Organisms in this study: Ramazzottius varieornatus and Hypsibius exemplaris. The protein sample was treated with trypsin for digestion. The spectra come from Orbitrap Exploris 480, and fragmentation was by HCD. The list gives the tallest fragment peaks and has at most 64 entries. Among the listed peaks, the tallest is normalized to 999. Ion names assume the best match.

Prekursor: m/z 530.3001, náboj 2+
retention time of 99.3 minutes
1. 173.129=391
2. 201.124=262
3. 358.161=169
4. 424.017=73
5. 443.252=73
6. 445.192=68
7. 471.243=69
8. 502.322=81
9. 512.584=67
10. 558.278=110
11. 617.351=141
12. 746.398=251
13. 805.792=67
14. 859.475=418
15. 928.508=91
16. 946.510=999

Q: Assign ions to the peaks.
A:
- 502.322: y4+
- 617.351: y5+ +D
- 746.398: y6+ +E
- 859.475: y7+ +L
- 946.510: y8+ +S
- 201.124: b2+ +IS
- 443.252: b4+ +LE
- 558.278: b5+ +D
- 928.508: y8-H2O+
- 173.129: a2+
- 358.161: internal-LED
- 445.192: internal-SLED
- 471.243: internal-LEDL

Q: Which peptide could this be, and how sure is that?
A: ISLEDLIEK
Estimated confidence: very high

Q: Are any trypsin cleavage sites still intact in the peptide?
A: Count: 0.

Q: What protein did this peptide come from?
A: C3H1-type domain-containing protein (RvY_00290-1, A0A1D1UCA6, Ramazzottius varieornatus), residues 227 to 235.